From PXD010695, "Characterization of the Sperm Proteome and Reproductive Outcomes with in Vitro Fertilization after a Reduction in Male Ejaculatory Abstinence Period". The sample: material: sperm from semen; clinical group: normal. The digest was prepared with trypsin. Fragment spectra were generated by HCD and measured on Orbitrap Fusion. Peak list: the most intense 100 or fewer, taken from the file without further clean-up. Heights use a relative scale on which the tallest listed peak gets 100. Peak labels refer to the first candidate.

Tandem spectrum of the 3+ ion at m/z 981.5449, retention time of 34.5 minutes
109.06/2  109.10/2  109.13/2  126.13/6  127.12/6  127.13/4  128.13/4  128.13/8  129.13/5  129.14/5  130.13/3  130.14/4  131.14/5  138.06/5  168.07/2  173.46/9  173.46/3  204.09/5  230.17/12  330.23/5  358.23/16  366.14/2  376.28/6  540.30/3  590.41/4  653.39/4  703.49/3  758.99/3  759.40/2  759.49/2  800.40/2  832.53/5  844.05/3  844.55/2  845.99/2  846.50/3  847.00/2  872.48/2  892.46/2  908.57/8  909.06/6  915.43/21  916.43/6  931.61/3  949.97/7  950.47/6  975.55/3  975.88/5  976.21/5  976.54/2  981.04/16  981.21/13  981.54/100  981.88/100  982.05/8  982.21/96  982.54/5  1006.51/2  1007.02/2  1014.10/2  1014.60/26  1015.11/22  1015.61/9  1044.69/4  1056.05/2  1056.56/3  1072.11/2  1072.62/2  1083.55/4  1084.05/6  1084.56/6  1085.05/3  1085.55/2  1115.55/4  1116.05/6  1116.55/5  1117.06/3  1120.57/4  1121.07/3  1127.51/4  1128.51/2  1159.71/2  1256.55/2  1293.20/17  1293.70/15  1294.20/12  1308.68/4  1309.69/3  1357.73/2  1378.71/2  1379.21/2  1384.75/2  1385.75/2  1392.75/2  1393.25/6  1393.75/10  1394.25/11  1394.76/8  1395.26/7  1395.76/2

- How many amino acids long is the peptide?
  It contains 20 residues.

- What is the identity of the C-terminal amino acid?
  The residue is lysine (K).

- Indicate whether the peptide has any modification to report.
  Yes, it bears a TMT 6/10/11-plex tag on the N-terminus, a TMT 6/10/11-plex tag on K12 and a TMT 6/10/11-plex tag on K20.

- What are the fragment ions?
  376.28 y1 +K[TMT6plex], 590.41 y3 +TL, 703.49 y4 +I, 832.53 y5 +E, 931.61 y6 +V, 1044.69 y7 +L, 1159.71 y8 +D, 758.99 y9 2+ +K[TMT6plex], 844.05 y11 2+ +GI, 908.57 y12 2+ +E, 1014.60 y14 2+ +PD, 1072.11 y15 2+ +D, 1293.20 y19 2+, 358.23 b1 +[TMT6plex]-Q, 800.40 b5, 915.43 b6 +D, 1127.51 b8 +PD, 1256.55 b9 +E, 892.46 b12 2+ +GIK[TMT6plex], 949.97 b13 2+ +D, 1006.51 b14 2+ +L, 1056.05 b15 2+ +V, 1120.57 b16 2+ +E, 330.23 a1, 975.55 precursor-H2O 3+, 981.54 precursor 3+, 230.17 whole tag, 126.13 tag reporter, 127.12 tag reporter, 127.13 tag reporter, 128.13 tag reporter, 128.13 tag reporter, 129.13 tag reporter, 129.14 tag reporter, 130.13 tag reporter, 130.14 tag reporter, 131.14 tag reporter, 759.49 y9 2+ iso1, 844.55 y11 2+ iso1, 909.06 y12 2+ iso1, 916.43 b6 iso1, 950.47 b13 2+ iso1, 975.88 precursor-H2O 3+ iso1, 976.21 precursor-H2O 3+ iso2, 976.54 precursor-H2O 3+ iso3, 981.88 precursor 3+ iso1, 982.21 precursor 3+ iso2, 982.54 precursor 3+ iso3, 1007.02 b14 2+ iso1, 1015.11 y14 2+ iso1, 1015.61 y14 2+ iso2, 1056.56 b15 2+ iso1, 1072.62 y15 2+ iso1, 1121.07 b16 2+ iso1, 1128.51 b8 iso1, 1293.70 y19 2+ iso1, 1294.20 y19 2+ iso2

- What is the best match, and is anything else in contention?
  [TMT6plex]-QPSEEDPDEGIK[TMT6plex]DLVEITLK[TMT6plex] (0.99)

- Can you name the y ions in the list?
  y1, y3, y4, y5, y6, y7, y8, y9, y11, y12, y14, y15 and y19.

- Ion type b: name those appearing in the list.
  b1, b5, b6, b8, b9, b12, b13, b14, b15 and b16.

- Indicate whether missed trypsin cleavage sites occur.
  Missed cleavages: 1; C-terminal to K12.